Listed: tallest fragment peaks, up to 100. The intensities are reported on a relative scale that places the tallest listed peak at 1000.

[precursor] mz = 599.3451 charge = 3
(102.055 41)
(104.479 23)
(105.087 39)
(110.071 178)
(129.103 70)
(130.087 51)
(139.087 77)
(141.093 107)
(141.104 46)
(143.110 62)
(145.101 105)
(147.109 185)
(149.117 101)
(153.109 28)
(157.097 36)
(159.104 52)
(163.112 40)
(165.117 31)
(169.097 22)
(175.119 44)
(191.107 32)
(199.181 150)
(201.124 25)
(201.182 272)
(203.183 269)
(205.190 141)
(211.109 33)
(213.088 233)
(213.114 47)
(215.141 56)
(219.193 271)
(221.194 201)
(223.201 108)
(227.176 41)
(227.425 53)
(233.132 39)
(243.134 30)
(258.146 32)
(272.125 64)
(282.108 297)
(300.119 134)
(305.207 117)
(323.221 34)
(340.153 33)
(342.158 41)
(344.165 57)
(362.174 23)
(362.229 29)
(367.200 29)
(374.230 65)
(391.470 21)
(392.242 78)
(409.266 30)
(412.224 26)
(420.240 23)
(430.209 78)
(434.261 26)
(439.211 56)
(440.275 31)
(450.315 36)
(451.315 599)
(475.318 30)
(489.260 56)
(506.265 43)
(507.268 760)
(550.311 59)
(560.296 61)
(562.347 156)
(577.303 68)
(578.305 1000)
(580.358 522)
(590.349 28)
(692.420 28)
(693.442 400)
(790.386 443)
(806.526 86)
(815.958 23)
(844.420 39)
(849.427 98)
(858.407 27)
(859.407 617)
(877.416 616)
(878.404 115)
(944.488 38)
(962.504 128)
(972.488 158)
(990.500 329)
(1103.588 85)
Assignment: (itraq8)-SDAPDSLLLEK(itraq8)
Probability correct: 99%
Mods: an iTRAQ 8-plex tag on the N-terminus and an iTRAQ 8-plex tag on K11; Molecular formula: C65[13C]14H134N18[15N]2O26; Calculated monoisotopic mass: 1795.0189 Da; Explained intensity: 64%; Cleavages seen: 9 of 10; Order not fixed by the main ion series: P4-D5
Peak labels:
451.315	y1
580.358	y2
693.442	y3
806.526	y4
392.242	b1
507.268	b2
578.305	b3
790.386	b5
877.416	b6
990.500	b7
1103.588	b8
562.347	y2-H2O
489.260	b2-H2O
560.296	b3-H2O
859.407	b6-H2O
972.488	b7-H2O
550.311	a3
849.427	a6
962.504	a7
169.097	internal AP
199.181	internal LL-CO
201.124	internal SL
213.088	internal PD
227.176	internal LL
243.134	internal LE
282.108	internal PDS-H2O
300.119	internal PDS
102.055	E immonium

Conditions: Sample from Capra hircus. Recorded for this sample: strain: Anhui white goat; material: ovary; itraq mix: prepubertal and pubertal ovaries. Digestion enzyme: trypsin. Measurements were performed with Q Exactive HF as the instrument.